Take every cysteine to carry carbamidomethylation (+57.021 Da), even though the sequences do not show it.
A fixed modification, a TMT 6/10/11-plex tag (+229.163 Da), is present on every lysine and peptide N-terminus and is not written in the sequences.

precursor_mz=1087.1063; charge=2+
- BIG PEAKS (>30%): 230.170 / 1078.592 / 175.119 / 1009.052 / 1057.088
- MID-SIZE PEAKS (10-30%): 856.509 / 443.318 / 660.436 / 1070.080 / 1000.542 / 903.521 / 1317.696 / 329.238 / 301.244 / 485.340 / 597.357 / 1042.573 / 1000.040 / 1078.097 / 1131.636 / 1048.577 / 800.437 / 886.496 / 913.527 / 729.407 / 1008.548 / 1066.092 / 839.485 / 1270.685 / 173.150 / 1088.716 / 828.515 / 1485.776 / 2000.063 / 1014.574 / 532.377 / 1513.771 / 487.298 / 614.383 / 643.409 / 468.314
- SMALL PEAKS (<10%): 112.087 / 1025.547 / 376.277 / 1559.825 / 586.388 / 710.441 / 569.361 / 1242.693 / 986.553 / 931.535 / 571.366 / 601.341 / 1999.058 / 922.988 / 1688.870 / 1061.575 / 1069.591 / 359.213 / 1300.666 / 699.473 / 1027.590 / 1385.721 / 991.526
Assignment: VRELEGEVENEQKR - 0.99
Modifications: only the fixed ones
Precursor error: +3.5 ppm
Backbone bonds with an ion: 10 of 13
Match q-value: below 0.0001
Measured neutral mass: 2172.198 Da
Order not fixed by the main ion series: L4-E5, V8-E9, N10-E11
Fragment annotation:
230.170	whole tag
1078.592	precursor-NH3++
175.119	y1+
856.509	b5+
660.436	y3+
1000.542	b13++ M+1
903.521	y5+
1317.696	y9+
329.238	b1+
301.244	a1+
485.340	b2+
597.357	b3-NH3+
1042.573	b7+
1000.040	b13++
1078.097	precursor-H2O++
1131.636	y7+
886.496	y5-NH3+
913.527	b6+
729.407	int(NEQK)
839.485	b5-NH3+
1270.685	b9+
828.515	a5+
1485.776	a11+
1014.574	a7+
532.377	y2+
1513.771	b11+
614.383	b3+
643.409	y3-NH3+
468.314	b2-NH3+
112.087	imm(R-NH3)
1025.547	b7-NH3+
1559.825	y11+
586.388	a3+
710.441	b4-NH3+
1242.693	a9+
922.988	y13++
1688.870	y12+
1300.666	y9-NH3+
991.526	b13-NH3++

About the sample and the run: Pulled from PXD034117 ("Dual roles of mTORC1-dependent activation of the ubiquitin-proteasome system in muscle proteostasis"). The sample under study is from Mus musculus. Sample conditions: material: skeletal muscle. The digesting enzyme was trypsin. The mass spectrometer was Q Exactive HF.